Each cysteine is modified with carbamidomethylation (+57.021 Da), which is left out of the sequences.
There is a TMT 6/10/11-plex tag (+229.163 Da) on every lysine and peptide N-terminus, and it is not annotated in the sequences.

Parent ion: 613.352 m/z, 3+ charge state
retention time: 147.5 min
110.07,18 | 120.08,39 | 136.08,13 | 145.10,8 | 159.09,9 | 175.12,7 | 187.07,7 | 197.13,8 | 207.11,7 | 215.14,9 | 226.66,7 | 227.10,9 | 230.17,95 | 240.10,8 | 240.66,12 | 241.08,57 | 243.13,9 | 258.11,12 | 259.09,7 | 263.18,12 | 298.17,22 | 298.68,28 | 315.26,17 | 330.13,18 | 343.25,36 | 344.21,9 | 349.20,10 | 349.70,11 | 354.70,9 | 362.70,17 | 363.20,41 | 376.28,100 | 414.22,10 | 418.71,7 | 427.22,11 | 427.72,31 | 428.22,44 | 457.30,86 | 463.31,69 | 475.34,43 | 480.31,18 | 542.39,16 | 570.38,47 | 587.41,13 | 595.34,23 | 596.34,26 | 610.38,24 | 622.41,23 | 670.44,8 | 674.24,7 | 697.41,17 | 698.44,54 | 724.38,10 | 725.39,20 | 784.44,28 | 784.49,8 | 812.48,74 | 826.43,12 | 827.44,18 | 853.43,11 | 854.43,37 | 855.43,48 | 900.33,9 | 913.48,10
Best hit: LNLQNLESSFSK
Estimated probability: 0.99
Elemental formula: C76[13C]8H138N18[15N]2O25; Monoisotopic mass: 1837.0351 Da; Intensity explained: 49%; Bonds covered: 11 of 11; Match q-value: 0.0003; Residues the ladder does not order: none
Identified fragments: y1 (376.28), intact tag (230.17), b2 (457.30), b5 (812.48), y2 (463.31), b4 (698.44), b3 (570.38), F immonium (120.08), b1 (343.25), y5 (784.44), y3 (610.38), y4 (697.41), a1 (315.26), a3 (542.39), y6 (913.48), int LE (243.13), int LE-CO (215.14), a5 (784.49), a4 (670.44)

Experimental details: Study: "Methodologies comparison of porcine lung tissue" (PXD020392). The sample originates from Sus scrofa domesticus. The study compares lung proteomes of control pigs and pigs that breathed hydrogen sulfide, using this as a test case for MS2, SPS-MS3 and real-time-search MS3 acquisition of TMT-labelled peptides. All conditions are pooled in one TMT 11-plex, so each run holds a mix of control and H2S samples and differs only in acquisition method. Conditions of this sample: material: lung tissue; tmt mix: control and hydrogen sulfide inhalation lung samples; fraction: fraction 4. Digestion was done with trypsin. Tandem mass spectra were obtained on Orbitrap Fusion Lumos by means of HCD fragmentation.